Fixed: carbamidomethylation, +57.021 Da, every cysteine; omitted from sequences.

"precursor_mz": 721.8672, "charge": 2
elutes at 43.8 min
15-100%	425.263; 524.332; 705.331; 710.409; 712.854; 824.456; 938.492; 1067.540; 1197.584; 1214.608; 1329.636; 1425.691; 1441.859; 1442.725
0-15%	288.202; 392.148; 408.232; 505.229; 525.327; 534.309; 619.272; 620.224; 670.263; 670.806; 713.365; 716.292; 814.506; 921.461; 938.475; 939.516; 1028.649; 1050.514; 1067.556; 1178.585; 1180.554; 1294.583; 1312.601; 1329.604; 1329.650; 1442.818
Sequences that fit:
#1 IDFENNWVHLR (0.99)
Formula: C66H95N19O18
Calculated monoisotopic mass: 1441.7102 Da
Explained intensity: 73%
From protein: Phosphoglucosamine mutase (glmM, A0A3M7TDI4)
Protein positions: 415-425
Organism: Chryseobacterium nematophagum
Neutral mass: 1441.720 Da
Residues the ladder does not order: L10-R11
Labelled peaks: 288.202 -> y(2); 392.148 -> int. DFE; 408.232 -> y(3)-NH3; 425.263 -> y(3); 505.229 -> b(4); 524.332 -> y(4); 619.272 -> b(5); 710.409 -> y(5); 712.854 -> precursor-H2O++; 716.292 -> b(6)-NH3; 824.456 -> y(6); 921.461 -> y(7)-NH3; 938.492 -> y(7); 1050.514 -> y(8)-NH3; 1067.540 -> y(8); 1197.584 -> y(9)-NH3; 1214.608 -> y(9); 1312.601 -> y(10)-NH3; 1329.636 -> y(10); 1442.725 -> precursor

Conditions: Species sampled: Chryseobacterium nematophagum. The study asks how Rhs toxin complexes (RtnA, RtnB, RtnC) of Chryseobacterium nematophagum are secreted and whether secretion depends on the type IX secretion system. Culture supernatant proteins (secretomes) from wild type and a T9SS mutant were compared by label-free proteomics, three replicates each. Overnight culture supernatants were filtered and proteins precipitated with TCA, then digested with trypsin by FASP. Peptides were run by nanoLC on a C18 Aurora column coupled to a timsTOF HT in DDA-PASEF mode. Recorded for this sample: material: culture supernatant (secreted proteins); genotype: wild type; time: overnight culture; extract: TCA precipitation. Digestion: trypsin. The peptides were measured on timsTOF HT.